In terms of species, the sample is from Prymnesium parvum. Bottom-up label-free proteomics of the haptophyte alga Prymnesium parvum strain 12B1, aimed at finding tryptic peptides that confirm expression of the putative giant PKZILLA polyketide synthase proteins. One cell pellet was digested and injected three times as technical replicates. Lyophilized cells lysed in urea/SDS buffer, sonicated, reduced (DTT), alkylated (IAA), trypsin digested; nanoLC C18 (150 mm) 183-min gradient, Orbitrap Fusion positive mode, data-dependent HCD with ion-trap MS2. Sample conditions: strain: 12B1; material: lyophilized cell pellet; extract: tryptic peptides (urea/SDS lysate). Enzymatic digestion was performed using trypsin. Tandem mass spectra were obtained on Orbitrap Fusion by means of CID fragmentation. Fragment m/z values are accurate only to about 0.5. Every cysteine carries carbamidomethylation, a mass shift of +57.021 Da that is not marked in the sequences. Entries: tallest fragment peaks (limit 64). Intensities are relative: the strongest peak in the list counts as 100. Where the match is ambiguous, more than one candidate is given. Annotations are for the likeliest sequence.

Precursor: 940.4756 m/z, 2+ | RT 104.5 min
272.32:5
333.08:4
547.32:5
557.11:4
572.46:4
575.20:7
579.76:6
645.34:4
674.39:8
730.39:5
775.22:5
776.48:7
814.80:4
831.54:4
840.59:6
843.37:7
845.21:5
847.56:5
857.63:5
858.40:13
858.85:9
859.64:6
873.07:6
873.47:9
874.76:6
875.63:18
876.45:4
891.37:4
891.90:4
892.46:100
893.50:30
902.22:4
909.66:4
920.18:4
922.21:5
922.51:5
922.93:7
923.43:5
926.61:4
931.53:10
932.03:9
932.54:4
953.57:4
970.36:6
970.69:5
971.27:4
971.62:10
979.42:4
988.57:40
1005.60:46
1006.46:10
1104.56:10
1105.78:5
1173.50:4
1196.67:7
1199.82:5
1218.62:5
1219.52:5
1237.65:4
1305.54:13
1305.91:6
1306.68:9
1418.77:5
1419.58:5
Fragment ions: 892.46 = y7, 1005.60 = y8 +L, 1104.56 = y9 +V, 1218.62 = y10 +N, 1305.54 = y11 +S, 1418.77 = y12 +L, 575.20 = b6, 776.48 = b8 +SN, 875.63 = b9 +V, 988.57 = b10 +L, 857.63 = b9-H2O, 858.40 = b9-NH3, 970.69 = b10-H2O, 971.62 = b10-NH3, 547.32 = a6, 847.56 = a9, 931.53 = parent-H2O^2+, 876.45 = b9 13C, 893.50 = y7 13C, 1006.46 = y8 13C, 1419.58 = y12 13C
Interpretation: LGAGYLSNVLPSEFEQR, probable, 90%
Formula: C84H130N22O27
Monoisotopic mass: 1878.9476 Da
Bond coverage: 6 of 16
From protein: L-arabinokinase (AB1Y20_006870, A0AB34J1L4)
Protein positions: 775-791
Species: Prymnesium parvum
Precursor neutral mass: 1878.937 Da